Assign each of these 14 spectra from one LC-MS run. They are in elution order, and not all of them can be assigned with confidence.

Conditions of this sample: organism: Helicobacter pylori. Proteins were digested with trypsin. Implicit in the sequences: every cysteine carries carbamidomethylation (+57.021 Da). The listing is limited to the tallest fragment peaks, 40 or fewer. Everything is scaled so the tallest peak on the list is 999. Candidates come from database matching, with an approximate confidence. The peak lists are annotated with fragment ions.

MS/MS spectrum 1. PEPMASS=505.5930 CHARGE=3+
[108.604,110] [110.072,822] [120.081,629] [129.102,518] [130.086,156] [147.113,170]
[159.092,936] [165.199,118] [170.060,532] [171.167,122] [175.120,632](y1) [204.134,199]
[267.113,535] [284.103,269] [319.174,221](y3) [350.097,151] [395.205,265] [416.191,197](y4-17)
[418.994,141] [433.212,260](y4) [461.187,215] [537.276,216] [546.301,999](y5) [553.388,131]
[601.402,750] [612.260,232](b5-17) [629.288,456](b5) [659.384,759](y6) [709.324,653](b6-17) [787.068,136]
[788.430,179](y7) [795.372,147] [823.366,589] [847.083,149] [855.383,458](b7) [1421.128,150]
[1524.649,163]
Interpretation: KEQENPEILNGSR at M+1 [secure]
Modifications: none | Matched intensity: 38% | Source protein: Signal recognition particle protein (ffh, P56005)

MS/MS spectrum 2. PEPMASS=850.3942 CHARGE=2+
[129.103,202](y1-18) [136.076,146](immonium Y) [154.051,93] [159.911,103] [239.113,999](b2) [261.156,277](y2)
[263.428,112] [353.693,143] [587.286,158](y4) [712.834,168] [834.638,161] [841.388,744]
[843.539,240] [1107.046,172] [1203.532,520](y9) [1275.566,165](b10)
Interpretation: HTEKPFENEYYNK at M+1 [probable]
Modifications: none | Matched intensity: 56% | Source protein: Peptide methionine sulfoxide reductase MsrA/MsrB (msrAB, O25011)

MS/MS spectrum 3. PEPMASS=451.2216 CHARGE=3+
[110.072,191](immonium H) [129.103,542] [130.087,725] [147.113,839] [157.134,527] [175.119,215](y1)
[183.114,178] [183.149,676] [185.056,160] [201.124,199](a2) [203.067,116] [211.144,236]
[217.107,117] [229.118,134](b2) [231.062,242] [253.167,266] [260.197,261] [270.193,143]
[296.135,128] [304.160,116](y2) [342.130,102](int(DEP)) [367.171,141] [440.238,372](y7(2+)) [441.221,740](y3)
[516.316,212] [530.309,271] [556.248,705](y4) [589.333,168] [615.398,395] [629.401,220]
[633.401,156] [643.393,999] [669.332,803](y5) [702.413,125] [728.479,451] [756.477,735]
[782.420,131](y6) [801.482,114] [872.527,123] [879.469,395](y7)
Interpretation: IDDEPILN(deam)HER [secure]
Modifications: deamidation on N8 | Matched intensity: 31%

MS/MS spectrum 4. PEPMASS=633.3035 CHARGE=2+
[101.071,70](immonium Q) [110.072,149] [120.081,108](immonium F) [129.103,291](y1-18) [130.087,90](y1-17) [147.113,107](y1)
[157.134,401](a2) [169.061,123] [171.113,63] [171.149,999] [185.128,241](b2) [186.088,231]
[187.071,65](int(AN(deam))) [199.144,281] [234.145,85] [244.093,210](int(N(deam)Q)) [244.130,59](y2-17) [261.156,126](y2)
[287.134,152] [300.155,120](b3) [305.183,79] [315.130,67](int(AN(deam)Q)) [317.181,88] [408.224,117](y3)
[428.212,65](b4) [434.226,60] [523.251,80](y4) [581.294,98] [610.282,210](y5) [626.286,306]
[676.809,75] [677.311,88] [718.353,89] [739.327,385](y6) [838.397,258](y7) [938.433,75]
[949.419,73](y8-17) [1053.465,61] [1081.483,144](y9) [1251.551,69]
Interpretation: LAN(deam)QVESDFNK [secure]
Modifications: deamidation on N3 | Matched intensity: 51%

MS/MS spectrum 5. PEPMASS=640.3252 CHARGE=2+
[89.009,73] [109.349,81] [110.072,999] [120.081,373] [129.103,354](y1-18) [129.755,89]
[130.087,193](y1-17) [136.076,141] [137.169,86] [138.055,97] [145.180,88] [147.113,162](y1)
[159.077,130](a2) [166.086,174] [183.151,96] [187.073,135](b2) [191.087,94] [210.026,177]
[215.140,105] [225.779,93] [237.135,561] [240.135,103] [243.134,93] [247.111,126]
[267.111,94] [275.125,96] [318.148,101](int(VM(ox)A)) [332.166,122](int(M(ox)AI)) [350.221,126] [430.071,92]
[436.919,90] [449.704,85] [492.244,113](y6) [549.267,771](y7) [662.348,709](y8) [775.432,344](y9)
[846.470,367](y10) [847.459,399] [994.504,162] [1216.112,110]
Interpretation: GEVM(ox)AILGGSGSGK at M+1 [secure]
Modifications: oxidation on M4 | Matched intensity: 42%

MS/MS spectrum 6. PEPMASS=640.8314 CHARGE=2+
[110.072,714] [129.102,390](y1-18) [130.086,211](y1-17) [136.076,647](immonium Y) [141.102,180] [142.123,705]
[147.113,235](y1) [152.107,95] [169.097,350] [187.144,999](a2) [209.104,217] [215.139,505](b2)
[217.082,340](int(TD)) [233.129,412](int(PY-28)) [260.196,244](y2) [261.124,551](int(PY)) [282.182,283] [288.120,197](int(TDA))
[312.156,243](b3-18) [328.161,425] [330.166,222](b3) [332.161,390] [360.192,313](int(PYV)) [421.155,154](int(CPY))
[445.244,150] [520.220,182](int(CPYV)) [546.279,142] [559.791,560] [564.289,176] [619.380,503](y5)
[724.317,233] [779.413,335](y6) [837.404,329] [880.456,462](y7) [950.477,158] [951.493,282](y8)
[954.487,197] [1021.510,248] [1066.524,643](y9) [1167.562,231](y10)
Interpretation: ITDATCPYVIK [secure]
Modifications: only the fixed ones | Matched intensity: 60% | Source protein: 4-hydroxy-3-methylbut-2-enyl diphosphate reductase (ispH, P65185)

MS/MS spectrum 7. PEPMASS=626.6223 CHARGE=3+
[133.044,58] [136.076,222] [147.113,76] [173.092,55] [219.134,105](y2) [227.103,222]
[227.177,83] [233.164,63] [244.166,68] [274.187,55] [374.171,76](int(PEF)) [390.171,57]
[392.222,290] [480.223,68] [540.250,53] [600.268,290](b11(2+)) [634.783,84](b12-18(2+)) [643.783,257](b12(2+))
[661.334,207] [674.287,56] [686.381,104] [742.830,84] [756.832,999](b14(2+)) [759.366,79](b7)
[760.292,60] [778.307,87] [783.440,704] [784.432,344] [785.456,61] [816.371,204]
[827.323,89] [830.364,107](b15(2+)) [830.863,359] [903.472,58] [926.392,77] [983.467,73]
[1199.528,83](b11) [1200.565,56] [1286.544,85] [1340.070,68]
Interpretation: RSSGELESHTDSPEFIS [probable]
Modifications: none | Matched intensity: 33%

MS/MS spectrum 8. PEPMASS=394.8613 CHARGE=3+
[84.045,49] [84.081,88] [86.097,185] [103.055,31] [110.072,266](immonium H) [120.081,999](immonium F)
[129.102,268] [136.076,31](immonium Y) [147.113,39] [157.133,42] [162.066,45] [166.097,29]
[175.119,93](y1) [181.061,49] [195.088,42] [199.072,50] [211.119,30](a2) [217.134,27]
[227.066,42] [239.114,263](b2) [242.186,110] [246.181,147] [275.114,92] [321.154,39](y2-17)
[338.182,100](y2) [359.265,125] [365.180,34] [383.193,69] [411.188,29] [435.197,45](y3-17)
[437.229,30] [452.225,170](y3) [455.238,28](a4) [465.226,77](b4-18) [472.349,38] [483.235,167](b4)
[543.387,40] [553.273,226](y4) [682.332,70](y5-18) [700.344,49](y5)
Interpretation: HTPFFTNYR [secure]
Modifications: none | Matched intensity: 61% | Source protein: Elongation factor Tu (tuf, P56003)

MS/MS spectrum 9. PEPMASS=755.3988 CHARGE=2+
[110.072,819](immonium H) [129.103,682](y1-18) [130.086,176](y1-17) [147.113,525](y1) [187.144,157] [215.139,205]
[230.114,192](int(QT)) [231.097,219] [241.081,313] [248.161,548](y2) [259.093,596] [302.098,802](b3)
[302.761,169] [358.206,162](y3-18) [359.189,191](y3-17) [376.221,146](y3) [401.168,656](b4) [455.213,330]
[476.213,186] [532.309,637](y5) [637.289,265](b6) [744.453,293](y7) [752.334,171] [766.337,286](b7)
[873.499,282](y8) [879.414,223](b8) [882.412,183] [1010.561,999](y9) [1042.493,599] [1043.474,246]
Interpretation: DGEVVHQ(deam)LVGVQTK [secure]
Modifications: deamidation on Q7 | Matched intensity: 70% | Source protein: Thioredoxin (trxA, P66928)

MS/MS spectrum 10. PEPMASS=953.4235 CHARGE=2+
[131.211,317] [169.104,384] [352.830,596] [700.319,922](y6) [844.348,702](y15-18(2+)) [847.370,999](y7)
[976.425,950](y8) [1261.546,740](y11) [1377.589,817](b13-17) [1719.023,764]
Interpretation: VTQNSN(deam)GDLEFTSSYDK [favoured]; else VTQN(deam)SNGDLEFTSSYDK [outside chance]

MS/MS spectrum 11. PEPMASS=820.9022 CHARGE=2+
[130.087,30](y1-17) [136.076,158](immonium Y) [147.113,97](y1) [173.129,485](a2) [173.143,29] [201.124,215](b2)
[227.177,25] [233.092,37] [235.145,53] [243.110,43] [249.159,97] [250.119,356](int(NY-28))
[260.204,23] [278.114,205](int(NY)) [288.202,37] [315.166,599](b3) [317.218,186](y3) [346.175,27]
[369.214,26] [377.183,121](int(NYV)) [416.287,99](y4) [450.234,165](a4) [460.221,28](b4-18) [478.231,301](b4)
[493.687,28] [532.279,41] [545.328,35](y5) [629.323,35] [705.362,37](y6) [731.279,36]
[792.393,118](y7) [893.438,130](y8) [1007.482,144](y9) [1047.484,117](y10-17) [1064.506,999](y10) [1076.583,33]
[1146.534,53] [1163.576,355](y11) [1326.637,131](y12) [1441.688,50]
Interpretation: SINYVGNTSCEVGIK [secure]
Modifications: only the fixed ones | Matched intensity: 88% | Source protein: Protein VdlD (vdlD, P0A0Q7)

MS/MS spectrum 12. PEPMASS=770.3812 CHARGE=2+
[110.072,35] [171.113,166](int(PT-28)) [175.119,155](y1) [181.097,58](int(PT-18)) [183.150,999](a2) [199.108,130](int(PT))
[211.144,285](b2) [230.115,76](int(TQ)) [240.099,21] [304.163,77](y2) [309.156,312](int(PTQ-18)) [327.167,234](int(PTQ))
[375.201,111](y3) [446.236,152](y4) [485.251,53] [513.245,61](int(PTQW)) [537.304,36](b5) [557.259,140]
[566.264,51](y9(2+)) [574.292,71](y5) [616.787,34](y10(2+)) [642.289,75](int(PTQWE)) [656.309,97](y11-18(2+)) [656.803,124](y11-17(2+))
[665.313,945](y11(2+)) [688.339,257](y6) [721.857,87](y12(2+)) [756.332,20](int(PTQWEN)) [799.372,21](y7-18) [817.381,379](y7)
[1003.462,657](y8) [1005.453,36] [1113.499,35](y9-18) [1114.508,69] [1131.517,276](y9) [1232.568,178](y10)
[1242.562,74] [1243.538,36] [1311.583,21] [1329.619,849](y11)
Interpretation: PIPTQWENQAAER [secure]
Modifications: none | Matched intensity: 94%

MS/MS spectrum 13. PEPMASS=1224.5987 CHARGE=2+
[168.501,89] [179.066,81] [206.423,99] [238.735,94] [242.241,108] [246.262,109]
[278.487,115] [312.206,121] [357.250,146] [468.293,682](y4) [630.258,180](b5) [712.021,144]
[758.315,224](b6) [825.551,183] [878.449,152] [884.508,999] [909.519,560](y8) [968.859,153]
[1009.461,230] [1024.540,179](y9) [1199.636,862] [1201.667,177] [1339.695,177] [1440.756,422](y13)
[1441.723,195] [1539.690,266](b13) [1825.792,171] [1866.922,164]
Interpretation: AYEHEQHISESIN(deam)NIVDHAIK [probable]
Modifications: deamidation on N13 | Matched intensity: 35% | Source protein: Bacterial non-heme ferritin (ftnA, P52093)

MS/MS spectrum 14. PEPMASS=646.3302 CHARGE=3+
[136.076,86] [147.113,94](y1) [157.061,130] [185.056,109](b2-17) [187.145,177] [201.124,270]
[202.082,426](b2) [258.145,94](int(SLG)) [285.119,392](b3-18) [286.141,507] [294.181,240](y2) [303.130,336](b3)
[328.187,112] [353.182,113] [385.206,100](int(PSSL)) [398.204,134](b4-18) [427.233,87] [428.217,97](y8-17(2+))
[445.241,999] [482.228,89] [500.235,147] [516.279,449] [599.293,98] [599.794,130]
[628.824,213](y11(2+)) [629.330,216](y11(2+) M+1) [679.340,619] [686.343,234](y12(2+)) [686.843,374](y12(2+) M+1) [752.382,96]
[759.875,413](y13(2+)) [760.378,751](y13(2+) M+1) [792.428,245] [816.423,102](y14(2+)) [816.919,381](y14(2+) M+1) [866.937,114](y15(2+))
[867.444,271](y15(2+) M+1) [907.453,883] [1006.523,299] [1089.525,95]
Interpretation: SNTLFDNNRPSSLGHFK at M+3 [probable]
Modifications: none | Matched intensity: 47% | Source protein: ADP-glyceromanno-heptose 6-epimerase (BIZ48_03550, A0A1Q9J9F6)